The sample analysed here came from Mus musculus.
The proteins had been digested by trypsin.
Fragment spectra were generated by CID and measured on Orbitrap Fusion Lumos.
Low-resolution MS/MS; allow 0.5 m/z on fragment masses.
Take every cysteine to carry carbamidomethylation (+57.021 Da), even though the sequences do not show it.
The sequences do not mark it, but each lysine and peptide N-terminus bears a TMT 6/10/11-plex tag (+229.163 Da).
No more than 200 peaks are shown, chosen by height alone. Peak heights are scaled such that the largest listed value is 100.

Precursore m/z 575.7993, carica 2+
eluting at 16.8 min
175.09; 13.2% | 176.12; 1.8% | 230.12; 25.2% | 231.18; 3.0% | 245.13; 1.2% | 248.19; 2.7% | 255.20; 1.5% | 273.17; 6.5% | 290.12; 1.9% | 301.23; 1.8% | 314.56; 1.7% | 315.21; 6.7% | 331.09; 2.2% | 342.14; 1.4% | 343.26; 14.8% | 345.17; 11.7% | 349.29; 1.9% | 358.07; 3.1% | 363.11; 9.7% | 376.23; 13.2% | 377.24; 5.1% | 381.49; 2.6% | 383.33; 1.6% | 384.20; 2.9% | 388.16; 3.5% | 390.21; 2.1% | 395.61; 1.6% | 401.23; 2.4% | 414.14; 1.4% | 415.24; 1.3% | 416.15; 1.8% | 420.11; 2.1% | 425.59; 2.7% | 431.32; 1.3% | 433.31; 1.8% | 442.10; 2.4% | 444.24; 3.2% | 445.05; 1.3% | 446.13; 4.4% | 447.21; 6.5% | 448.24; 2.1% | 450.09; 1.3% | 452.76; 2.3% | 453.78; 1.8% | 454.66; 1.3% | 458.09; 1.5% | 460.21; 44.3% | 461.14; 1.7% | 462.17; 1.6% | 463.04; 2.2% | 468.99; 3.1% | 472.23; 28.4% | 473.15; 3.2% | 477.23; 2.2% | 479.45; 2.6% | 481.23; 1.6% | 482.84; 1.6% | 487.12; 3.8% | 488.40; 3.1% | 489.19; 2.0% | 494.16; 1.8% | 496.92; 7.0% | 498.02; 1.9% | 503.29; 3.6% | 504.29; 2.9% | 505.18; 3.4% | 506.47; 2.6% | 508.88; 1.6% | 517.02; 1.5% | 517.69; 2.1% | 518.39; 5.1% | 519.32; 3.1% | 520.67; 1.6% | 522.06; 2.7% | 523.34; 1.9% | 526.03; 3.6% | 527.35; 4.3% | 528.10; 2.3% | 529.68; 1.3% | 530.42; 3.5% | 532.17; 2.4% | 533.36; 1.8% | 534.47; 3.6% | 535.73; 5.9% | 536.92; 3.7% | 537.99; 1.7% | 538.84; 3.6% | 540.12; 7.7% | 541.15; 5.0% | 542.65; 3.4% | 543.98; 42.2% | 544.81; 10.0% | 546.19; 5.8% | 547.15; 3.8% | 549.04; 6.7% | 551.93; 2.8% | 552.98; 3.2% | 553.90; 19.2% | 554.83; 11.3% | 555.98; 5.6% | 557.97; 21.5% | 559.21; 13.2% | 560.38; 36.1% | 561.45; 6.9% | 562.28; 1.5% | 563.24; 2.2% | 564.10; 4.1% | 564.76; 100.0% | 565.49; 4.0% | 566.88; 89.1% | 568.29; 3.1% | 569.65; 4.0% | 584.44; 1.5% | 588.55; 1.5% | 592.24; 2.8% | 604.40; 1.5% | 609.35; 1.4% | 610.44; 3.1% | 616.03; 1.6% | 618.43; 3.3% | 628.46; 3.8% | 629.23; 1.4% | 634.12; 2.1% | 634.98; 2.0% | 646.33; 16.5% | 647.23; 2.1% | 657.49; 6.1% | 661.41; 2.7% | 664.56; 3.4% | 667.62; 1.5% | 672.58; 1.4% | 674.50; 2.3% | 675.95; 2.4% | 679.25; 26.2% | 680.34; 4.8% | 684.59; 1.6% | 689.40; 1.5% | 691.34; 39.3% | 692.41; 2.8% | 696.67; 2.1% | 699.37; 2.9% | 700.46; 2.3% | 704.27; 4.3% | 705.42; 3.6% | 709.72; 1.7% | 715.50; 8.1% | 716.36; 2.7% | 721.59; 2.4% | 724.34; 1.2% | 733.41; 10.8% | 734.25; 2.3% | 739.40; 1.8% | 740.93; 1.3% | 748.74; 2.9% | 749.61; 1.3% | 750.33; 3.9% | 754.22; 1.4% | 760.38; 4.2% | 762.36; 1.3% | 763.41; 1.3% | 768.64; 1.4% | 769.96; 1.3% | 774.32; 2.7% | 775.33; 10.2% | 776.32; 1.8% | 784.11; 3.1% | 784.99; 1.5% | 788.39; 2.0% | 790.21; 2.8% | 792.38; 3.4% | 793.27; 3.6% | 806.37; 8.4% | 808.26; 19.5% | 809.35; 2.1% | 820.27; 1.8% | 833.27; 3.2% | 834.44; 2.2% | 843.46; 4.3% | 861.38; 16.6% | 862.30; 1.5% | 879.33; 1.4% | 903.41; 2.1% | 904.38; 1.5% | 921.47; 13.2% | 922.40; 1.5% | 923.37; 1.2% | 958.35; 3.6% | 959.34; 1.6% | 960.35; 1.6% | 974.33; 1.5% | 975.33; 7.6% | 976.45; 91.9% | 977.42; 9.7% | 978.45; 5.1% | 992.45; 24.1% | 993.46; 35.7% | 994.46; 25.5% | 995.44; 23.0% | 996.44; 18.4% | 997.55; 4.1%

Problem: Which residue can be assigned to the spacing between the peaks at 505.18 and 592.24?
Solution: Peak-to-peak difference 87.06; matches serine (S), residue mass 87.03.

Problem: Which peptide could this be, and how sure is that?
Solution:
#1 LESSSQDR: 99%

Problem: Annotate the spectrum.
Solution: b7+ at 976.45; precursor-H2O++ at 566.88; b2+ at 472.23; y6+ at 679.25; y7+ at 808.26; b6+ at 861.38; b4+ at 646.33; b1+ at 343.26; y1+ at 175.09; b5+ at 733.41; b7+ isotope at 977.42; a1+ at 315.21; y6+ isotope at 680.34; y4+ at 505.18; b2+ isotope at 473.15; a2+ at 444.24; y5+ at 592.24; b5+ isotope at 734.25; b4+ isotope at 647.23; y7+ isotope at 809.35; b6+ isotope at 862.30

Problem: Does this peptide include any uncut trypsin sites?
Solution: There are none.

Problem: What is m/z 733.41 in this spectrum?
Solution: That peak, m/z 733.41, is b5+: the first 5 residues (LESSS), charge 1+.

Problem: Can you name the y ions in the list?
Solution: y1, y4, y5, y6 and y7.

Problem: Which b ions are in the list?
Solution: b1, b2, b4, b5, b6 and b7.